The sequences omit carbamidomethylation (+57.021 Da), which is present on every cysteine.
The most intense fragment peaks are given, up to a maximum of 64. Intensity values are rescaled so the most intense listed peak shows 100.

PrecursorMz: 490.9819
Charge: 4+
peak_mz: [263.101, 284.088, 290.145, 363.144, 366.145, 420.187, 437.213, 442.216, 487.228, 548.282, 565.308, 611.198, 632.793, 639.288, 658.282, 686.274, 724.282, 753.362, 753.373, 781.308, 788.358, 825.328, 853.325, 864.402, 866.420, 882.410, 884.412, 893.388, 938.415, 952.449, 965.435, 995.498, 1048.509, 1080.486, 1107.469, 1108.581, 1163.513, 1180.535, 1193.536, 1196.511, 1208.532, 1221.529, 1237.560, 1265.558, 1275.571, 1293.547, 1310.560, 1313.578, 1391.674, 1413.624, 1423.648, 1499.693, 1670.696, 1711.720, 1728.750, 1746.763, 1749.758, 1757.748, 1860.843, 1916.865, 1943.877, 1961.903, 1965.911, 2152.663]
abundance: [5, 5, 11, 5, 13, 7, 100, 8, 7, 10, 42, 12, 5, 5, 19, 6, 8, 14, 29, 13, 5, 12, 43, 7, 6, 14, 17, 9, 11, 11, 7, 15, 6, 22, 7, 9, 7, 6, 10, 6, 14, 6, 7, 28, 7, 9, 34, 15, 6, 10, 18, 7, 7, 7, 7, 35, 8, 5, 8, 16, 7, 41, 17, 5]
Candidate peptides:
1) TLNDELEIIEGMKFDR, carrying a calcium ion in place of two protons (+37.947 Da) at an undetermined site (confidence 90%)
Protein: 60 kDa heat shock protein, mitochondrial (HSPD1, P10809)
Position in protein: 206-221
Species: Homo sapiens
Measured neutral mass: 1959.898 Da
Marked peaks:
290.145	y2
437.213	y3
565.308	y4
753.373	y6
882.410	y7
995.498	y8
1108.581	y9
1746.763	y14
611.198	b5
724.282	b6
853.325	b7
1208.532	b10
1265.558	b11
420.187	y3-NH3
548.282	y4-NH3
864.402	y7-H2O
1728.750	y14-H2O
825.328	a7
1180.535	a10
1237.560	a11
263.101	internal-FD

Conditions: organism=Homo sapiens. Conditions of this sample: strain: Caco-2; material: cells. Enzyme used for proteolysis: trypsin. The instrument was Q Exactive. Peaks come from MaxQuant's processed lists, in which most multiply charged fragments are given as 1+.